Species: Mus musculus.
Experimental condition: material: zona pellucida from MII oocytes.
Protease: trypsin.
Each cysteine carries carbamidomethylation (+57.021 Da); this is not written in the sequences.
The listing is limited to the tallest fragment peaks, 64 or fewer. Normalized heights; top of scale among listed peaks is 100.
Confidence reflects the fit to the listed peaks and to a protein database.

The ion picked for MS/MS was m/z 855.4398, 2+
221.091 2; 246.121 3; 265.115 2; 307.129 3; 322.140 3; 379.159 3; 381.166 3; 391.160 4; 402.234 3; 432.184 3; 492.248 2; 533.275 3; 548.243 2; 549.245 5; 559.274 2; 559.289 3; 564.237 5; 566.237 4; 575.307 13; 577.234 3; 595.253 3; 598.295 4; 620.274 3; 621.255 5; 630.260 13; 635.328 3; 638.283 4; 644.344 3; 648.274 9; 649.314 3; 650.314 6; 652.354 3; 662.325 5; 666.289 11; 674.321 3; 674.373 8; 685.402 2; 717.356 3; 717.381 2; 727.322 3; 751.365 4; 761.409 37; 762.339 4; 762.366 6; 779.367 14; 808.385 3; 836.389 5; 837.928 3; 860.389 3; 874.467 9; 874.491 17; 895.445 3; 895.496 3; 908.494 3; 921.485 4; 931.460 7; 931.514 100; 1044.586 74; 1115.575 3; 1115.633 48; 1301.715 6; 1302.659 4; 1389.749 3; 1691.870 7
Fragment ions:
- b2, 221.091
- int(YT), 265.115
- b3, 322.140
- b4-H2O, 391.160
- y5, 575.307
- b5-H2O, 577.234
- b5, 595.253
- b6-H2O, 648.274
- b6, 666.289
- y6, 674.373
- y7, 761.409
- b7, 779.367
- b8, 836.389
- y8, 874.491
- b9-H2O, 931.460
- y9, 931.514
- y10, 1044.586
- y11, 1115.633
- y12, 1301.715
Assignment: GYTSWAIGLSVTDLAR (confidence 0.99)
Mods: none | Intensity explained: 68% | Cleavages seen: 10 of 15 | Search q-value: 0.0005 | Source protein: L-lactate dehydrogenase C chain (Ldhc, P00342) | Protein's organism: Mus musculus | Observed mass: 1708.865 Da